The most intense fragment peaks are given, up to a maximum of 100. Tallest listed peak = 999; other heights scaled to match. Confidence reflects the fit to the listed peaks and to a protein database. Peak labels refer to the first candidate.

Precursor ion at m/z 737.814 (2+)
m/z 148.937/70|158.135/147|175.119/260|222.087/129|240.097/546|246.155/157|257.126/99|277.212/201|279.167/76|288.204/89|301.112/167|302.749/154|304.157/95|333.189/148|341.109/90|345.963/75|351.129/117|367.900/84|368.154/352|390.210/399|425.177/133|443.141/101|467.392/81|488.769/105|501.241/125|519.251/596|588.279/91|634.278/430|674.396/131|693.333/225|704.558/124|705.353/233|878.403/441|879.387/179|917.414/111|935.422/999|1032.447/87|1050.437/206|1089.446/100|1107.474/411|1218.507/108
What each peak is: 935.42: y9 | 519.25: y5 | 240.10: b2 | 878.40: y8 | 634.28: y6 | 1107.47: y11 | 390.21: y4 | 368.15: b3 | 175.12: y1 | 1050.44: y10 | 301.11: int(QGD) | 246.16: y2 | 333.19: y3 | 425.18: b4 | 222.09: b2-H2O | 501.24: y5-H2O | 351.13: b3-NH3 | 917.41: y9-H2O | 1218.51: y12-NH3 | 1089.45: y11-H2O | 257.13: int(QQ) | 1032.45: y10-H2O
Peptide: [Gln->pyro-Glu]-QQQGDGPFDEGSAR
P(correct): 0.99
PTMs: cyclisation to pyroglutamate on the N-terminus | Share of listed intensity explained: 72% | Bonds covered: 11 of 13 | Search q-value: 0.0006 | Protein: Uncharacterized protein (CHLRE_24g755747v5, A0A2K3CN41)

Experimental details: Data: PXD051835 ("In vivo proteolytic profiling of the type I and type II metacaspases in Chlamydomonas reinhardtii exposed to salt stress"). Sample organism: Chlamydomonas reinhardtii. Sample details: material: cells; extract: N-terminal peptides enriched by strong cation exchange; mix: wild type (light label) and metacaspase mutant (heavy label). Cleaved with trypsin. Instrument = Q Exactive HF; fragmentation = HCD.